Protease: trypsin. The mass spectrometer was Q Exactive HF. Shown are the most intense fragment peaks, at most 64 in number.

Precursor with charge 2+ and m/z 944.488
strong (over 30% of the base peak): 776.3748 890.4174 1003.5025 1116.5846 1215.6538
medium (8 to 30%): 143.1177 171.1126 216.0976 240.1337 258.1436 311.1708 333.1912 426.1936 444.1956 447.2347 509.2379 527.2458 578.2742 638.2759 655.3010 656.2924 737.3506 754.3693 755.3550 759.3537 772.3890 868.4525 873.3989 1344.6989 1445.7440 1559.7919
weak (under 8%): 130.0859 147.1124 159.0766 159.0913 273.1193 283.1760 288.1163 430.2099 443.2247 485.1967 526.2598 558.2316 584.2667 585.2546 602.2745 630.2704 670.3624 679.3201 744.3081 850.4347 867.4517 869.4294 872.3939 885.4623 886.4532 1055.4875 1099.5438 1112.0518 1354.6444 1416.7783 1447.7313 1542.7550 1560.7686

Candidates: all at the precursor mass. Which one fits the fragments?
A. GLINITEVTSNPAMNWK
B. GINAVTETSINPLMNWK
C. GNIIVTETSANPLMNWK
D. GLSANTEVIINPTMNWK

GLSANTEVIINPTMNWK, listed as D.

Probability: 0.99
Assignments: 130.09 is y1-NH3 | 143.12 is a2 | 147.11 is y1 | 159.08 is SA internal | 159.09 is imm W | 171.11 is b2 | 216.10 is NT internal | 240.13 is b3-H2O | 258.14 is b3 | 273.12 is SAN internal | 311.17 is b4-H2O | 333.19 is y2 | 426.19 is b5-NH3 | 430.21 is y3-NH3 | 443.22 is b5 | 447.23 is y3 | 526.26 is b6-H2O | 527.25 is b6-NH3 | 578.27 is y4 | 630.27 is PTMNW internal | 655.30 is b7-H2O | 656.29 is b7-NH3 | 679.32 is y5 | 754.37 is b8-H2O | 755.36 is b8-NH3 | 759.35 is y6-NH3 | 772.39 is b8 | 776.37 is y6 | 867.45 is b9-H2O | 873.40 is y7-NH3 | 885.46 is b9 | 890.42 is y7 | 1003.50 is y8 | 1116.58 is y9 | 1215.65 is y10 | 1344.70 is y11 | 1445.74 is y12 | 1542.76 is y13-NH3 | 1559.79 is y13